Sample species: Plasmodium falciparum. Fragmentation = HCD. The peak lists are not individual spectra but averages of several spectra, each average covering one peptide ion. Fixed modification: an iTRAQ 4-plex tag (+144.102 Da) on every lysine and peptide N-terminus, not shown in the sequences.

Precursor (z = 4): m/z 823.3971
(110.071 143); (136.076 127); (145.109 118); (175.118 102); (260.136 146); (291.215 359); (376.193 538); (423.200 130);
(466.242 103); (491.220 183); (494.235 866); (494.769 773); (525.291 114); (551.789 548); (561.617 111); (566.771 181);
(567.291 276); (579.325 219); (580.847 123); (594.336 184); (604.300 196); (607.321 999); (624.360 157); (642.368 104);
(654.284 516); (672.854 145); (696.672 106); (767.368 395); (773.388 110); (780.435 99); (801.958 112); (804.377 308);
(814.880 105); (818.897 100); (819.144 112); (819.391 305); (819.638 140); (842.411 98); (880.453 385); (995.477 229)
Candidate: DINKNDNIESNHQYNAHDILYDNSR (99%)
Modifications: only the fixed ones
Share of listed intensity explained: 68%
Fragment matches: y1+ 175.118, y3+ 376.193, y4+ 491.220, y5+ 654.284, y6+ 767.368, y7+ 880.453, y8+ 995.477, y9++ 566.771, y12+++ 494.235, b1+ 260.136, b6++ 494.769, b7++ 551.789, b9++ 672.854, b11++ 773.388, b12+++ 561.617, b13+++ 604.300, b15+++ 696.672, b18+++ 804.377, p-H2O++++ 818.897, p-NH3++++ 819.144, immonium H 110.071, immonium Y 136.076, whole tag 145.109, p-NH3++++ isotope 819.391, p-NH3++++ 2nd isotope 819.638